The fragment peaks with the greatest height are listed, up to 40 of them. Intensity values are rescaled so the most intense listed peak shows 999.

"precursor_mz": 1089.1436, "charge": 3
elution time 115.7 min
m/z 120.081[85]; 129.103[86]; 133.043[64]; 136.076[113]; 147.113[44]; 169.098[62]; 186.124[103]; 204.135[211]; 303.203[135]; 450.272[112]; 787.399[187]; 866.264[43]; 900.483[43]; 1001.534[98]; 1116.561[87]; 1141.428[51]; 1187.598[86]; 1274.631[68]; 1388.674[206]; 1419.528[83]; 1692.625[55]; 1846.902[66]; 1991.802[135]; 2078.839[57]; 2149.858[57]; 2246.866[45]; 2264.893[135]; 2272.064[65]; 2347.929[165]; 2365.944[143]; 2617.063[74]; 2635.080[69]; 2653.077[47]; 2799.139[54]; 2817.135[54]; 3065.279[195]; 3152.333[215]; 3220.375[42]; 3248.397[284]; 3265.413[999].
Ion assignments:
m/z 147.113: y1
m/z 204.135: y2
m/z 303.203: y3
m/z 450.272: y4
m/z 787.399: y7
m/z 900.483: y8
m/z 1001.534: y9
m/z 1116.561: y10
m/z 1187.598: y11
m/z 1274.631: y12
m/z 1388.674: y13
m/z 1846.902: y16
m/z 2272.064: y19
m/z 3065.279: y25
m/z 3152.333: y26
m/z 866.264: b7
m/z 1141.428: b9
m/z 1419.528: b11
m/z 1692.625: b13
m/z 1991.802: b15
m/z 2078.839: b16
m/z 2149.858: b17
m/z 2264.893: b18
m/z 2365.944: b19
m/z 2653.077: b22
m/z 129.103: y1-H2O
m/z 186.124: y2-H2O
m/z 2246.866: b18-H2O
m/z 2347.929: b19-H2O
m/z 2635.080: b22-H2O
m/z 2799.139: b23-NH3
m/z 3265.413: precursor
m/z 120.081: F immonium
m/z 133.043: C(cam) immonium
m/z 136.076: Y immonium
Candidate peptides:
1) LSC[Carbamidomethyl]DC[Carbamidomethyl]DDKFYDC[Carbamidomethyl]LK[Carbamidomethyl]NSADTISSYFVGK: 0.90
Mods: carbamidomethylation on C3, carbamidomethylation on C5, carbamidomethylation on C12 and carbamidomethylation on K14 | Theoretical neutral mass: 3264.4050 Da | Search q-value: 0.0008

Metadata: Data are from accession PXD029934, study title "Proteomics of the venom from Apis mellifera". The sample analysed here came from Apis mellifera. Crude venom squeezed from glands and reservoirs into water; reduced, alkylated, trypsin-digested, desalted on C18; nano-LC on Acclaim PepMap C18 (123 min gradient) with Q Exactive HF-X, label-free data-dependent acquisition. Protease used: trypsin. The instrument was Q Exactive HF-X.